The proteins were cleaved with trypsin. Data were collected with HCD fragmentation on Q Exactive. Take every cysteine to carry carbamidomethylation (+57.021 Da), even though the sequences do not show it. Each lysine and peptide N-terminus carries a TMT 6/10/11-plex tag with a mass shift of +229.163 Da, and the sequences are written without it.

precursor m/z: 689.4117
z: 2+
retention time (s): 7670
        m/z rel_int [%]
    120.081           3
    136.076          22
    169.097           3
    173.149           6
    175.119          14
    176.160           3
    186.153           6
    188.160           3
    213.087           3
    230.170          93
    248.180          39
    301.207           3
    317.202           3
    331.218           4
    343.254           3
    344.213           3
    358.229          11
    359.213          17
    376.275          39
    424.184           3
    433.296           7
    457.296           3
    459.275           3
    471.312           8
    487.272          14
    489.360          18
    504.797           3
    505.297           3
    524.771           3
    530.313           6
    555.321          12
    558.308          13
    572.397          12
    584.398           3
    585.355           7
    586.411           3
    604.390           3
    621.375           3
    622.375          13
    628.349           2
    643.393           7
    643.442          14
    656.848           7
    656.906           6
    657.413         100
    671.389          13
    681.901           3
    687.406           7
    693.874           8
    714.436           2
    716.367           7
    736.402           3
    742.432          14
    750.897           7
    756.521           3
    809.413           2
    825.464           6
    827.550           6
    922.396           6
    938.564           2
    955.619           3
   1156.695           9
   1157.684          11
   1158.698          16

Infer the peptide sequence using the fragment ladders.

The precursor sits at m/z 689.4117 with charge 2+, so the neutral mass is 1376.809 Da.

With a proton (1.007) as the starting point, the b ladder from the N-terminus reads:
b1 359.213: +358.206 = E with the terminal +229.16
b2 487.272: +128.059 = Q
b3 558.308: +71.036 = A
b4 671.389: +113.081 = L/I
b5 742.432: +71.043 = A
The last b ion falls 617.37 short of MH+ minus water, which corresponds to unidentified residues

These singly charged ions give only part of the sequence: EQALA(617.37 Da). Read L as L or I.

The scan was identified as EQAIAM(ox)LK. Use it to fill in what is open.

M(ox)LK(tmt) weighs 617.377, for the gap of 617.37.
Peptide mass: 1376.810 Da (calculated).

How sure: almost certain, 99%
Ions assigned: 230.170 cleaved tag, 331.218 a1, 359.213 b1, 376.275 y1, 459.275 a2, 487.272 b2, 489.360 y2, 530.313 a3, 558.308 b3, 572.397 y3-64, 643.393 a4, 657.413 precursor-64^2+, 671.389 b4, 714.436 a5, 742.432 b5, 756.521 y5-64, 825.464 b6-64, 827.550 y6-64, 955.619 y7-64